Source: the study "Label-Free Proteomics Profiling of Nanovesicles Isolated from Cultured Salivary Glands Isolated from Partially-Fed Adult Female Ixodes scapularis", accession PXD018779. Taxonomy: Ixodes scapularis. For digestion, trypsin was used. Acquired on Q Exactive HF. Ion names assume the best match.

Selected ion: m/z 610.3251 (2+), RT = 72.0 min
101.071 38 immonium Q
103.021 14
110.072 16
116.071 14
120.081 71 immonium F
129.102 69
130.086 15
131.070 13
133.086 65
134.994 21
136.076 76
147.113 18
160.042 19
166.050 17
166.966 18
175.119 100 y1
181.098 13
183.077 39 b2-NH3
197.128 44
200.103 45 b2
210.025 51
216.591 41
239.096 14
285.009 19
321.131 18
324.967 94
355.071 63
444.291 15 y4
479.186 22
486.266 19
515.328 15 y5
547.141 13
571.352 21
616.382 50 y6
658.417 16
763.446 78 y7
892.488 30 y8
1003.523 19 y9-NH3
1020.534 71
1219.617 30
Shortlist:
  AQQEFTAGVLR (99%)
Formula: C53H86N16O17
Calculated monoisotopic mass: 1218.6357 Da
Precursor error: -0.0 ppm
Explained intensity: 35%
Bonds covered: 7 of 10
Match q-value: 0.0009
Stretches of unproven order: A1-Q2, G8-L10